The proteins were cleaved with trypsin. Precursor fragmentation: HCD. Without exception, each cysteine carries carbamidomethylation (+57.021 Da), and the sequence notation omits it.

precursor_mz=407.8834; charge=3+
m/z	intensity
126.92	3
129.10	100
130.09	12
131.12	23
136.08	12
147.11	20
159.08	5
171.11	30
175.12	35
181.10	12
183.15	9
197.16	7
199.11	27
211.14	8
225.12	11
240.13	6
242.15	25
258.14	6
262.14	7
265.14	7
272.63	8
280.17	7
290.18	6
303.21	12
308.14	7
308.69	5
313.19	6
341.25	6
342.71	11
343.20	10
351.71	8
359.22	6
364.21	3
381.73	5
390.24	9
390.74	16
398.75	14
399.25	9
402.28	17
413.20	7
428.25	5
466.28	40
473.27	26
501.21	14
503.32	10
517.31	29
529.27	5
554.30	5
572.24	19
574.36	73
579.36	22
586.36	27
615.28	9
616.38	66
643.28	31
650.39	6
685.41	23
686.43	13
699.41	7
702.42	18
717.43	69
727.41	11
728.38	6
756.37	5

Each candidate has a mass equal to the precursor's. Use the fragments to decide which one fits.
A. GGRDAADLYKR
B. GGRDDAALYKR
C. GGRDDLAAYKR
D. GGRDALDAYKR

B, sequence GGRDDAALYKR. Matched ions (b and y): 8 for A, 10 for B, 6 for C and 5 for D.

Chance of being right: 99%
Interpreted peaks: {"immonium Y": 136.08, "y1": 175.12, "y4(2+)": 290.18, "y2": 303.21, "y3": 466.28, "b5": 501.21, "y9(2+)": 554.30, "b6": 572.24, "y4": 579.36, "a7": 615.28, "b7": 643.28, "b8": 756.37}